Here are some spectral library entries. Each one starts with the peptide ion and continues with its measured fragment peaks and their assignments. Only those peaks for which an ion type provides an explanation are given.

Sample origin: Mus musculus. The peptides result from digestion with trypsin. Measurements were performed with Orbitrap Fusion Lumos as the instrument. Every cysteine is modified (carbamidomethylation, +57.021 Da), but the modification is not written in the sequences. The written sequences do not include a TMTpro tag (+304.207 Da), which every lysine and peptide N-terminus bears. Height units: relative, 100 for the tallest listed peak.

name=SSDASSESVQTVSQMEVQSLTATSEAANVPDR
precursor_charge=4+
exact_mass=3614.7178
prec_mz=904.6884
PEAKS
(175.119; 100) y_1
(752.376; 97) b_5
(1037.468; 96) b_8-18
(387.200; 91) y_3
(665.345; 71) b_4
(1059.515; 65) y_10
(594.309; 61) b_3
(742.385; 57) y_7
(1154.555; 54) b_9
(212.104; 51) internal QT-18
(968.453; 48) b_7
(1055.495; 47) b_8
(871.434; 47) y_8
(671.352; 44) y_6
(958.468; 43) y_9
(1231.601; 39) y_12
(216.099; 38) internal SQ
(821.412; 34) b_6-18
(1136.543; 34) b_9-18
(486.272; 32) y_4
(230.115; 31) internal QT
(839.415; 28) b_6
(734.358; 27) b_5-18
(102.055; 25) E immonium
(261.091; 24) internal ME
(600.315; 23) y_5
(1130.537; 22) y_11
(101.072; 20) Q immonium
(311.172; 19) internal NVP
END
Certainty: firm, 99%

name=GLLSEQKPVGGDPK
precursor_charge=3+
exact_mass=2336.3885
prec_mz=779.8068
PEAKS
(548.375; 100) y_2
(305.217; 28) cleaved tag
(973.566; 24) y_7
(451.323; 22) y_1
(777.449; 18) y_5
(475.324; 14) b_2
(682.929; 14) b_7^2+
(932.541; 13) b_6
(588.409; 12) b_3
(895.529; 12) b_12^2+
(675.437; 10) b_4
(804.487; 9) b_5
(858.503; 7) y_6-18
(102.056; 6) E immonium
(362.240; 6) b_1
END
Certainty: firm, 99%

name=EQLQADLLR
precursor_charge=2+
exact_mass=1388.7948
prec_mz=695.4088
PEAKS
(175.120; 100) y_1
(401.289; 89) y_3
(989.524; 35) b_6
(562.318; 23) b_2
(305.217; 20) cleaved tag
(956.562; 19) y_8
(434.261; 17) b_1
(271.179; 15) y_2-17
(675.404; 15) b_3
(101.071; 13) Q immonium
(158.093; 13) y_1-17
(499.295; 12) y_4-17
(803.454; 11) b_4
(715.416; 9) y_6
(112.088; 8) R-17 immonium
(315.131; 8) internal QAD
(288.204; 7) y_2
(874.499; 6) b_5
(384.259; 6) y_3-17
(406.261; 6) a_1
END
Certainty: firm, 99%

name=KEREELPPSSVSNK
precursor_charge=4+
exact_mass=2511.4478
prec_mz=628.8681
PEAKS
(652.399; 100) y_3
(497.634; 73) b_7^3+
(451.323; 72) y_1
(640.879; 56) b_5^2+
(565.366; 45) y_2
(872.502; 40) b_10-18^2+
(697.419; 38) b_6^2+
(305.217; 36) cleaved tag
(558.998; 27) b_9^3+
(427.588; 27) b_5^3+
(837.989; 26) b_9^2+
(688.909; 23) b_6-17^2+
(881.505; 21) b_10^2+
(465.284; 18) b_6^3+
(745.949; 16) b_7^2+
(828.988; 15) b_9-18^2+
(632.366; 13) b_5-17^2+
(548.337; 12) y_2-17
(588.008; 10) b_10^3+
(751.458; 10) y_4
(529.986; 9) b_8^3+
END
Certainty: good, 90%

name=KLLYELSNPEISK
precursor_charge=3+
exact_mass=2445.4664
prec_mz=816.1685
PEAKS
(538.354; 100) y_2
(628.403; 95) b_5^2+
(877.535; 84) y_5
(451.322; 69) y_1
(651.440; 56) y_3
(227.103; 46) internal PE
(563.880; 42) b_4^2+
(482.347; 36) b_3^2+
(305.216; 36) cleaved tag
(425.805; 33) b_2^2+
(737.514; 27) b_1
(684.941; 25) b_6^2+
(199.108; 23) internal PE-28
(728.459; 22) b_7^2+
(785.483; 19) b_8^2+
(1255.796; 18) b_5
(719.952; 17) b_7-17^2+
(780.480; 17) y_4
(719.456; 16) b_7-18^2+
(850.603; 16) b_2
(776.975; 14) b_8-17^2+
(963.692; 11) b_3
(136.076; 10) Y immonium
(369.262; 10) b_1^2+
END
Certainty: firm, 99%

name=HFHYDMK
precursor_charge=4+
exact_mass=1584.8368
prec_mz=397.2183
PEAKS
(110.072; 100) H immonium
(451.322; 55) y_1
(136.076; 46) Y immonium
(589.346; 43) b_2
(442.276; 32) b_1
(104.054; 29) M immonium
(305.216; 27) cleaved tag
(363.707; 22) b_3^2+
(502.752; 16) b_5^2+
(120.081; 15) F immonium
(335.505; 13) b_5^3+
(561.349; 12) a_2
(416.156; 10) internal HYD
(285.135; 7) internal FH
END
Certainty: firm, 98%